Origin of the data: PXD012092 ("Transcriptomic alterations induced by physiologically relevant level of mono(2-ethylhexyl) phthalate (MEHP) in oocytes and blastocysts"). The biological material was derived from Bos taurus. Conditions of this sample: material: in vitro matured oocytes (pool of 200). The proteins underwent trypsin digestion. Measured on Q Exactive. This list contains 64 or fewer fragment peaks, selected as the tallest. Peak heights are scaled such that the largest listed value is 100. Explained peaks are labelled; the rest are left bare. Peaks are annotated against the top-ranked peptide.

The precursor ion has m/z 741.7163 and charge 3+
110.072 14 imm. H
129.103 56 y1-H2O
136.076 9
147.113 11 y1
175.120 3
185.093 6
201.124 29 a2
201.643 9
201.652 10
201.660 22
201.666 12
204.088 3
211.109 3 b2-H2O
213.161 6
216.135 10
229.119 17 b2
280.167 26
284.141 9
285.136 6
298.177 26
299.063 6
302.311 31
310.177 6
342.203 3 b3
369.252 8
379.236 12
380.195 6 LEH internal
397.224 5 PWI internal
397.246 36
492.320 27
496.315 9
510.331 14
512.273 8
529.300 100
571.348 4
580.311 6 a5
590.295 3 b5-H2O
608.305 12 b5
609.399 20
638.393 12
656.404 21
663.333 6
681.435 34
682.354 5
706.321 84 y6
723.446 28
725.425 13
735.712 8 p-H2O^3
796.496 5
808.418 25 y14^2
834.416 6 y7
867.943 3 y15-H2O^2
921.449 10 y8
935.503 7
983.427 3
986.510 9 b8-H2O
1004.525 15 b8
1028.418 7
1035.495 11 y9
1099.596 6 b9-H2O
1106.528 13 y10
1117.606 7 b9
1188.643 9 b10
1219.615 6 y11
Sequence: EVLEHPWIIANSKPSSC(cam)QK [0.99]
Modified residues: carbamidomethylation on C17
Formula: C98H155N27O30S
Calculated monoisotopic mass: 2222.1154 Da
Precursor error: +5.3 ppm
Explained intensity: 39%
Bond coverage: 10 of 18
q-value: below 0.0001
Protein match: Aurora kinase A (AURKA, Q2TA06)
Location: 376-394
Protein's organism: Bos taurus
Neutral mass: 2222.127 Da